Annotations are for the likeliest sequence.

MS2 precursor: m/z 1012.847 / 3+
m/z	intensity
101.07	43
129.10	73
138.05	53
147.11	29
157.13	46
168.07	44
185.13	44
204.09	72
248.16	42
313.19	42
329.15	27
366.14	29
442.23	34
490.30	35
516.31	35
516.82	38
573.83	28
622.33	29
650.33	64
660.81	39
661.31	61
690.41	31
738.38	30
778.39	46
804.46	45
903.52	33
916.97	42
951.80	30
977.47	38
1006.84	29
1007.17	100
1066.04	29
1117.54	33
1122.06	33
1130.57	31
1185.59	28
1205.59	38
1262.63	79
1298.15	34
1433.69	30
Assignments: 147.11 [y1 +K]; 248.16 [y2 +T]; 490.30 [y4 +NK]; 690.41 [y6 +SL]; 804.46 [y7 +N]; 903.52 [y8 +V]; 516.31 [y9^2+ +K]; 573.83 [y10^2+ +D]; 738.38 [y13^2+ +AEE]; 1066.04 [y19^2+]; 1262.63 [y22^2+ +HQQ]; 1298.15 [y23^2+ +A]; 185.13 [b2 +AL]; 313.19 [b3 +Q]; 442.23 [b4 +E]; 650.33 [b6 +AH]; 778.39 [b7 +Q]; 977.47 [b9 +QA]; 1205.59 [b11 +LD]; 660.81 [b12^2+ +D]; 1433.69 [b13 +L]; 129.10 [y1-18]; 1185.59 [y21-17^2+]; 157.13 [a2]; 622.33 [a6]; 1006.84 [p-18^3+]; 1007.17 [p-17^3+]; 329.15 [int QEA]; 101.07 [immonium Q]; 516.82 [y9^2+ 13C]; 661.31 [b12^2+ 13C]
Peptide: ALQEAHQQALDDLQAEEDKVNSLNKTK
Certainty: 99%
Modified residues: none
Molecular formula: C127H210N38O48
Matched intensity: 78%
Bonds covered: 20 of 26
Protein's organism: Homo sapiens
Measured neutral mass: 3035.519 Da
Order not shown by the fragments: A1-L2, L10-D11, A15-E17, S22-L23, N24-K25

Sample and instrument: The sample analysed here came from Homo sapiens. Experimental condition: method: strong cation exchange fractionation; extract: strong cation exchange peptide fraction; fraction: SCX fraction 5. Protein cleavage by trypsin. Fragment ions were generated by HCD.